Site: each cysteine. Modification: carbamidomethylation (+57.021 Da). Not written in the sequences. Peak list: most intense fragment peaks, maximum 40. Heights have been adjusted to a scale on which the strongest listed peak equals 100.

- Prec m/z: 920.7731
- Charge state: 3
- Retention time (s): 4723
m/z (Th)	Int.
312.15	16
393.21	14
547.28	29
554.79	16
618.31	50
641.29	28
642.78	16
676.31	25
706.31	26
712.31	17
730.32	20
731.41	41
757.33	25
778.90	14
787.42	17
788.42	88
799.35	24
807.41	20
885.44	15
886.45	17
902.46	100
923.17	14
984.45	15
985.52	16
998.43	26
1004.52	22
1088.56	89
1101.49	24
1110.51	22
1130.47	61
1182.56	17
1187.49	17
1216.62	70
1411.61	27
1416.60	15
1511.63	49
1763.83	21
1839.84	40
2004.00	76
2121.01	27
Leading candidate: FTYTQDPNYGPFLQSVNGLAGSQQK (very likely, 90%)
Molecular formula: C124H182N32O40 | Share of listed intensity explained: 52% | Backbone bonds with an ion: 10 of 24 | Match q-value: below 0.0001 | Source protein: Transcobalamin-like C-terminal domain-containing protein (A0A8D0CWG1) | Protein positions: 72-96 | Observed mass: 2759.297 Da | Stretches of unproven order: F1-Q5, D6-Y9, P11-L13, S15-V16, G21-K25
Marked peaks:
mz,ion
547.28,y5
618.31,y6
731.41,y7
788.42,y8
902.46,y9
1088.56,y11
1216.62,y12
787.42,y15^2
641.29,b5
1130.47,b9
1187.49,b10
885.44,y9-NH3
778.90,y15-NH3^2
807.41,y16-NH3^2
676.31,int. PNYGPF

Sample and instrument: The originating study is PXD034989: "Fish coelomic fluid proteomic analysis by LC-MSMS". The proteins underwent trypsin digestion. Data acquired on timsTOF Pro.